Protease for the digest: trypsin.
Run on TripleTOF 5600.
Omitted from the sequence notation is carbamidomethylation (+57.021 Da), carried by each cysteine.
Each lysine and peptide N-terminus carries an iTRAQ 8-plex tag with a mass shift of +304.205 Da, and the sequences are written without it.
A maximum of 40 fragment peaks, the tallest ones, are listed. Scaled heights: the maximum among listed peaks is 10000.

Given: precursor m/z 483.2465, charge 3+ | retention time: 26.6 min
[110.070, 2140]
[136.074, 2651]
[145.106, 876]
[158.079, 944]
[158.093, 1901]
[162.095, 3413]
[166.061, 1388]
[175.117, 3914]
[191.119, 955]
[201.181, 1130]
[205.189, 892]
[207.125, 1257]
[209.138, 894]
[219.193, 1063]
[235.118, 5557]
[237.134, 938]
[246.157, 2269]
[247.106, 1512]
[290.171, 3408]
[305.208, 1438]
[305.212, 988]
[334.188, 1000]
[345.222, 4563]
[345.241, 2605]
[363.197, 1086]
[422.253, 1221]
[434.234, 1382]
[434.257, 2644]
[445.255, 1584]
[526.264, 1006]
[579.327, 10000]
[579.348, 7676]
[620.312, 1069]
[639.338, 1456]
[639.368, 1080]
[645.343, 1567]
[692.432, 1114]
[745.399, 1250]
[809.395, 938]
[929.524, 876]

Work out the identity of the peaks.
136.074 is Imm-Y | 158.093 is y1-NH3 | 175.117 is y1 | 305.212 is intact tag | 363.197 is y3 | 434.234 is y7^2 | 434.257 is b1 | 526.264 is y4 | 639.338 is y5 | 745.399 is b4-CH4SO | 809.395 is b4

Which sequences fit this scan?
EM(ox)IDIYSTR
Certainty: 0.99

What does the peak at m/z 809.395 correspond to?
m/z 809.395 is due to b4, that is, the first 4 residues (EMID), charge 1+.

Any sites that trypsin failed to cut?
No site was missed.

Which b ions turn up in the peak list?
b1 and b4.

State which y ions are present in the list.
y1, y3, y4, y5 and y7.